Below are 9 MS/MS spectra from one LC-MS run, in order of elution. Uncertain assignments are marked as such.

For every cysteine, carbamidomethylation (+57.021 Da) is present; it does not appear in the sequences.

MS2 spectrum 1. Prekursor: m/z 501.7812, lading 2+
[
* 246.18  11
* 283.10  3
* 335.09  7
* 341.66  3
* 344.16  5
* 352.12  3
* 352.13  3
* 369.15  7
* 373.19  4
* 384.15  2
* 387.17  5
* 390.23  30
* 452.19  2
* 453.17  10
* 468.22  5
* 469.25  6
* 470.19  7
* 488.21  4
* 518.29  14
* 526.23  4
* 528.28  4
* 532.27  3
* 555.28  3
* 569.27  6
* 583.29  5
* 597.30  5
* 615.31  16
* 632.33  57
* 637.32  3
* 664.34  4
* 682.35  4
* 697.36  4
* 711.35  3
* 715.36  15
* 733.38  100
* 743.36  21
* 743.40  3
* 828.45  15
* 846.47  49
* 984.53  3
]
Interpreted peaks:
y2 246.18
y4 390.23
y5 518.29
y6 632.33
y7 733.38
y8 846.47
y6-17 615.31
y8-18 828.45
int TNQ 344.16
Call: GVLTNQGSVK
Estimated confidence: 0.99
Mods: none
Calculated mass: 1001.5506 Da
Backbone bonds with an ion: 6 of 9
Residues whose order the peaks leave open: G1-V2, G7-S8, V9-K10

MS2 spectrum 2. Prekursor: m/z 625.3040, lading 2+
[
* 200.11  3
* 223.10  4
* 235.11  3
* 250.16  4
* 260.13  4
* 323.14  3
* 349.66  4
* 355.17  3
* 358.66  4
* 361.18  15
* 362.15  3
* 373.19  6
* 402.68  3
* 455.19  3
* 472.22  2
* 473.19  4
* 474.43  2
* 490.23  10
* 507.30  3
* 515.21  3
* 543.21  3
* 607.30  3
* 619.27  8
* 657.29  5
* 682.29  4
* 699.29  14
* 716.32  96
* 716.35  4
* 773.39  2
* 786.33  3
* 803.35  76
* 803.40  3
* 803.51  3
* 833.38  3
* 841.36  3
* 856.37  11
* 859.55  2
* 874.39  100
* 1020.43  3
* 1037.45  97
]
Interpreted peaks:
y3 361.18
y4 490.23
y5 619.27
y6 716.32
y7 803.35
y8 874.39
y9 1037.45
y4-18 472.22
y6-17 699.29
y6-18^2 349.66
y7-17 786.33
y8-18 856.37
y9-17 1020.43
int YA 235.11
Call: VLYASPEEGER
Estimated confidence: 0.99
Mods: none
Calculated mass: 1248.5986 Da
Backbone bonds with an ion: 7 of 10
Residues whose order the peaks leave open: V1-L2, G9-R11

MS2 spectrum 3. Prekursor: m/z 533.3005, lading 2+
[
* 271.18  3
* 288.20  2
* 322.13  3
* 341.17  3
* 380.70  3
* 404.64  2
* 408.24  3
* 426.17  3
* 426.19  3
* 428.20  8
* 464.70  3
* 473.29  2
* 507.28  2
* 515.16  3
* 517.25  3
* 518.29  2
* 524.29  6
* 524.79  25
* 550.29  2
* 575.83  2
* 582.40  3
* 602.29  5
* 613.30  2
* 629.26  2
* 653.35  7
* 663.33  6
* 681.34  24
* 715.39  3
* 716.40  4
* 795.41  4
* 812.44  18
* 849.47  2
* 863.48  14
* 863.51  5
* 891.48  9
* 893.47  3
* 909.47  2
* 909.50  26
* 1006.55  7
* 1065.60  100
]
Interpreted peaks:
y2 288.20
y6 715.39
y7 812.44
y8 909.50
b4 408.24
b6 681.34
b8 891.48
y2-17 271.18
y7-17 795.41
b6-18 663.33
b7-18^2 380.70
a6 653.35
p-18^2 524.29
p-17^2 524.79
p 1065.60
int PGWS 428.20
Call: RPPGWSPLR
Estimated confidence: 0.99
Mods: none
Calculated mass: 1064.5879 Da
Backbone bonds with an ion: 7 of 8
Residues whose order the peaks leave open: W5-S6

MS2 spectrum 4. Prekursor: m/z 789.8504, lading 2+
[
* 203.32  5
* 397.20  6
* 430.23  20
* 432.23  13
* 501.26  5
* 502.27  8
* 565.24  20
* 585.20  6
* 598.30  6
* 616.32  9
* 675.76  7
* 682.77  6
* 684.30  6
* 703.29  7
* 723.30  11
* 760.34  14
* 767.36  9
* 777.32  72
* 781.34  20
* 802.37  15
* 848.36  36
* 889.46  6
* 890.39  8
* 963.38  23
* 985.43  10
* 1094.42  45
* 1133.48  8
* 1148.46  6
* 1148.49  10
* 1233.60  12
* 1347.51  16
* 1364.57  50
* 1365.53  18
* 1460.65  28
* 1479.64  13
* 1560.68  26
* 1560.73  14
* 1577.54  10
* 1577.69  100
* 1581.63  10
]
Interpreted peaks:
y4 565.24
y6 777.32
y7 848.36
y8 963.38
y9 1094.42
y13 1479.64
b6 616.32
b8 802.37
b6-18 598.30
p-17^2 781.34
Call: VLGSQMDAPDTCER
Estimated confidence: 0.90
Mods: only the fixed ones
Calculated mass: 1577.6814 Da
Backbone bonds with an ion: 6 of 13
Residues whose order the peaks leave open: L2-Q5, P9-D10, T11-R14

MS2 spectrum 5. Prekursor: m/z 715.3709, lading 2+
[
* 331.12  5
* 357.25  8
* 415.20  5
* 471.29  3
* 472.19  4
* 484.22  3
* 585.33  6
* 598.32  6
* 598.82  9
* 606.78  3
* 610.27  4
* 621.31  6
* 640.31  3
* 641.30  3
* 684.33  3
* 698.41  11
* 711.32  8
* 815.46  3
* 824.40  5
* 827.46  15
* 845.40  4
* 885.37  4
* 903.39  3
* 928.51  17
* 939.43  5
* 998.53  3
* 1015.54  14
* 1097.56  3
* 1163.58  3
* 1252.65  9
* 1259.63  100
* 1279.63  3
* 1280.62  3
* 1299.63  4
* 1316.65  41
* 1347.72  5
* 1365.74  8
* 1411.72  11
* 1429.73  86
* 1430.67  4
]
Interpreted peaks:
y3 357.25
y4 471.29
y5 585.33
y6 698.41
y7 827.46
y8 928.51
y9 1015.54
y11 1259.63
y12 1316.65
b4 415.20
b8 845.40
y11-18^2 621.31
y12-64 1252.65
y12-17 1299.63
b5-18 484.22
p 1429.73
Call: LGPM[+15.9949]STELNNPLK
Estimated confidence: 0.99
Mods: oxidation on M4
Calculated mass: 1428.7283 Da
Backbone bonds with an ion: 9 of 12
Residues whose order the peaks leave open: P3-M4, P11-K13

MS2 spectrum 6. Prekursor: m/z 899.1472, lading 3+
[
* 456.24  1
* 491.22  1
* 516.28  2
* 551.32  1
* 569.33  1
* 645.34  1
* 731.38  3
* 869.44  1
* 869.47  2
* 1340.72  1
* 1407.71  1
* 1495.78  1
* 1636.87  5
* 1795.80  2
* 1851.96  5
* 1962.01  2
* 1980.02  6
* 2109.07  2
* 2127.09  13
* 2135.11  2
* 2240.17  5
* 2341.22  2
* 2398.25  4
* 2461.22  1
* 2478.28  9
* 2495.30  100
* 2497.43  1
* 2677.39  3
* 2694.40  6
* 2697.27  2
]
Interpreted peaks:
y6 731.38
y15 1636.87
y16^2 869.47
y17 1851.96
y18 1980.02
y19 2127.09
y20 2240.17
y21 2341.22
y22 2398.25
y23 2495.30
b5 456.24
b6 569.33
y18-18 1962.01
y19-18 2109.07
y23-17 2478.28
b6-18 551.32
int FQNT 491.22
int PGTIF 516.28
Call: SLPGTIFQNTPSLASLSLHNNQLSR
Estimated confidence: 0.90
Mods: none
Calculated mass: 2694.4089 Da
Backbone bonds with an ion: 10 of 24
Residues whose order the peaks leave open: S1-L2, P11-H19, N20-R25

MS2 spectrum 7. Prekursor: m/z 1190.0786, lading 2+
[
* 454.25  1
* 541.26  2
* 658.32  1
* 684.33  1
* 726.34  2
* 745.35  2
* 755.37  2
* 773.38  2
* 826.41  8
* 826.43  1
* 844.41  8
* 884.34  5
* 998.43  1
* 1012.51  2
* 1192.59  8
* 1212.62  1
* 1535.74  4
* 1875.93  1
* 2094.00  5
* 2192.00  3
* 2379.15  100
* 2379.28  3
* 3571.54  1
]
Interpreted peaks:
y7 884.34
y12^2 684.33
y14 1535.74
y20 2094.00
b7 773.38
b8 844.41
b10 1012.51
b12 1212.62
b4-18 454.25
b7-18 755.37
b8-18 826.41
p 2379.15
Call: WVSVTEAAPASLAVLCGEDEFK
Estimated confidence: 0.90
Mods: only the fixed ones
Calculated mass: 2378.1464 Da
Backbone bonds with an ion: 6 of 21
Residues whose order the peaks leave open: W1-V2, S3-A7, P9-A10, S11-L12, A13-L15, C16-K22

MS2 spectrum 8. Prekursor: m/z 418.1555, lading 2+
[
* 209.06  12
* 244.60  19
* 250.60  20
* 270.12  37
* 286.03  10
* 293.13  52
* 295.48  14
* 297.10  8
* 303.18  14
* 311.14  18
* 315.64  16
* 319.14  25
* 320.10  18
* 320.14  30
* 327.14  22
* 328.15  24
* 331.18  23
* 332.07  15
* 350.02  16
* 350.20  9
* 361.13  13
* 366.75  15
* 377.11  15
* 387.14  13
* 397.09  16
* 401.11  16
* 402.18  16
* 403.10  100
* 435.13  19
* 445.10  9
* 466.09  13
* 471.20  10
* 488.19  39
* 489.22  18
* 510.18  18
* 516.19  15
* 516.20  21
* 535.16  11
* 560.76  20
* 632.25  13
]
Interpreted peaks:
b5 516.20
Call: DNQTGDGE
Estimated confidence: 0.60

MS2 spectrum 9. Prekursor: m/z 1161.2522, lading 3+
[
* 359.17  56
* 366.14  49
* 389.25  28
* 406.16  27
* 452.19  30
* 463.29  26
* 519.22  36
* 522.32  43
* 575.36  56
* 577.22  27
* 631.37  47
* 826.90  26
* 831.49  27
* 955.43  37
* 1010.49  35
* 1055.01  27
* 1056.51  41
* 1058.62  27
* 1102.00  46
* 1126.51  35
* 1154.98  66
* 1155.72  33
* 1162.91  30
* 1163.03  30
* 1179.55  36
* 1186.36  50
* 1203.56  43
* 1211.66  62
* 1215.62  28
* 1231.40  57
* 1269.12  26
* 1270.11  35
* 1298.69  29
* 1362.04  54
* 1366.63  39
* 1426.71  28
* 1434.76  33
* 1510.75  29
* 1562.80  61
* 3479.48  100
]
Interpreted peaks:
y7 631.37
y9 831.49
y11 1058.62
b3 359.17
Call: NMLPDTVSSTYITLEGDSLADTVINSIGGAVLSK
Estimated confidence: 0.30
Competing matches: NMLPDTVSSTYITIEGDSLADTVINSIGGAVLSK (confidence 0.30)

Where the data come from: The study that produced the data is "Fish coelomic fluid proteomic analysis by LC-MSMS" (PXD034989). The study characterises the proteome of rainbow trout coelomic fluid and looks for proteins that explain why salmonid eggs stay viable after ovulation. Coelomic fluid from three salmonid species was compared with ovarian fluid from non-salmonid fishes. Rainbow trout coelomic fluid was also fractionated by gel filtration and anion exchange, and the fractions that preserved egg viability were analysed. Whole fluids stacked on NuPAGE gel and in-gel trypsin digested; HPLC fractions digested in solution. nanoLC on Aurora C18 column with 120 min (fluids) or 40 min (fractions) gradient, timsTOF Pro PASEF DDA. Proteolysis was carried out with trypsin. Spectra were acquired on timsTOF Pro.